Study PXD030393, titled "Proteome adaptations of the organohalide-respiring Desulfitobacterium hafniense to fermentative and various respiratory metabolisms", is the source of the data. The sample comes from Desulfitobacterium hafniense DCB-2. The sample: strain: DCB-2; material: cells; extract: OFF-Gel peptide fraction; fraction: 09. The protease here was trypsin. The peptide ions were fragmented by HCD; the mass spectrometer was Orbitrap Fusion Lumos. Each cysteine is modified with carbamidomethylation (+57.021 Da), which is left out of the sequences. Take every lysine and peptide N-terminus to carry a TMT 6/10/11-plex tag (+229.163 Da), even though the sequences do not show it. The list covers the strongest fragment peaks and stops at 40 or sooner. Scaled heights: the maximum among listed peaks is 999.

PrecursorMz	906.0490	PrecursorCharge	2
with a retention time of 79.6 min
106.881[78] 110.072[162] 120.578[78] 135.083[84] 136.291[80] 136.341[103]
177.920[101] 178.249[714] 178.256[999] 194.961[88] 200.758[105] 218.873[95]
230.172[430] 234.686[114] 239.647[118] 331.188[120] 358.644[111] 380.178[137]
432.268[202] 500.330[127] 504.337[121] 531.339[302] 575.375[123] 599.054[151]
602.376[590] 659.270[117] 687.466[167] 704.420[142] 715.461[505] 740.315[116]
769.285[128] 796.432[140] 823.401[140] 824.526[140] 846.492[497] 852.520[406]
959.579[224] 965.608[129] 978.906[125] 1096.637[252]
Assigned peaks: 504.34 y2 +QK; 575.38 y3 +A; 704.42 y4 +E; 846.49 y6 +AA; 959.58 y7 +I; 1096.64 y8 +H; 432.27 b2 +TT; 531.34 b3 +V; 602.38 b4 +A; 715.46 b5 +L; 852.52 b6 +H; 965.61 b7 +I; 687.47 a5; 824.53 a6; 110.07 imm. H; 230.17 cleaved tag
Candidate peptides:
1) TTVALHIAAEAQK, 99%
Mods: only the fixed ones
Elemental formula: C75[13C]8H141N19[15N]2O23
Calculated monoisotopic mass: 1810.0718 Da
Matched intensity: 51%
Cleavages seen: 9 of 12
Protein: Protein RecA (recA, B8G068)
Residues: 74-86
Taxon: Desulfitobacterium hafniense
Observed mass: 1810.083 Da
Order not shown by the fragments: T1-T2, Q12-K13